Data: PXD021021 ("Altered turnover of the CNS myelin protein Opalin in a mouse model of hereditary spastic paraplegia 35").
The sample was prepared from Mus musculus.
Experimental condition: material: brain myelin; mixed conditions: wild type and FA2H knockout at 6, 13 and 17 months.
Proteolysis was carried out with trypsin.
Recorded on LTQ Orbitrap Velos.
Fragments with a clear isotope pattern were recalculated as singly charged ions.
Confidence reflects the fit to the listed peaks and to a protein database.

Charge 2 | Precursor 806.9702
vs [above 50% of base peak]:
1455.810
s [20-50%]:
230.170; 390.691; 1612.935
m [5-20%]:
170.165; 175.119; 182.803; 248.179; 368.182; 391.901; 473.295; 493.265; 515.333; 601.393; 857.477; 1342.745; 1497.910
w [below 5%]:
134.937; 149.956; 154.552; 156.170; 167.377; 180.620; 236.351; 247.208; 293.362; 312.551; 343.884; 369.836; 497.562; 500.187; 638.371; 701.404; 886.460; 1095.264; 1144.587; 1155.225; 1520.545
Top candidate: DK[TMT6plex]QQQQLLNLR (probable)
Precursor mass error: -0.1 ppm
Matched intensity: 29%
Measured neutral mass: 1611.926 Da
Peak labels: 175.119 -> y1+ | 515.333 -> y4+ | 1497.910 -> y10+ | 473.295 -> b2+ | 857.477 -> b5+ | 493.265 -> b6++ | 1612.935 -> precursor+ | 230.170 -> cleaved tag